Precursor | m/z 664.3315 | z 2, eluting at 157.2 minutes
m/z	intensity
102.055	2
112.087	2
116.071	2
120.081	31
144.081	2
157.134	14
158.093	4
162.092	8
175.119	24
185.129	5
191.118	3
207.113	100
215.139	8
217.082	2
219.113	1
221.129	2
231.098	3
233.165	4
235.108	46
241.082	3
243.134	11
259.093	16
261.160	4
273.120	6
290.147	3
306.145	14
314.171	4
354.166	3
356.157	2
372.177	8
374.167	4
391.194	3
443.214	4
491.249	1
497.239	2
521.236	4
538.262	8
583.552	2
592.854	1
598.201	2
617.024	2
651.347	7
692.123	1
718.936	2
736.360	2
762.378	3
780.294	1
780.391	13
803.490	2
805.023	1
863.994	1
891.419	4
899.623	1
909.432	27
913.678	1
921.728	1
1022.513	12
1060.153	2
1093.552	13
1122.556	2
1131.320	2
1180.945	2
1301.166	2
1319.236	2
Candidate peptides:
#1 SFAIEELFTDR (prob. 0.99)
Mods: none
Chemical formula: C60H90N14O20
Theoretical neutral mass: 1326.6456 Da
Precursor error: +2.2 ppm
Matched intensity: 89%
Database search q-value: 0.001
Neutral mass: 1326.648 Da
Assignments: y_1 at 175.119, y_2 at 290.147, y_3 at 391.194, y_4 at 538.262, y_5 at 651.347, y_6 at 780.391, y_7 at 909.432, y_8 at 1022.513, y_9 at 1093.552, b_2 at 235.108, b_3 at 306.145, y_1-NH3 at 158.093, y_2-NH3 at 273.120, y_3-NH3 at 374.167, y_4-NH3 at 521.236, y_6-H2O at 762.378, y_7-H2O at 891.419, a_2 at 207.113, internal AI-CO at 157.134, internal AI at 185.129, internal FA-CO at 191.118, internal IE-CO at 215.139, internal TD at 217.082, internal FA at 219.113, internal EE-CO at 231.098, internal LF-CO at 233.165, internal EE-H2O at 241.082, internal IE at 243.134, internal EE at 259.093, internal LF at 261.160, internal AIE at 314.171, internal IEE-H2O at 354.166, internal IEE at 372.177, internal AIEE at 443.214, internal ELFT at 491.249, imm E at 102.055, imm R-NH3 at 112.087, imm F at 120.081

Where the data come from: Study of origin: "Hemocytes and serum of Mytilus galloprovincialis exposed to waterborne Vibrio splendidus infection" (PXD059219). Derived from Mytilus galloprovincialis. Conditions of this sample: run type: fraction series; material: hemocytes; tmt mix: 5 control and 5 Vibrio splendidus infected pools; fraction: high pH fraction 2. Digestion was done with trypsin. Measurements were performed with LTQ Orbitrap Elite as the instrument.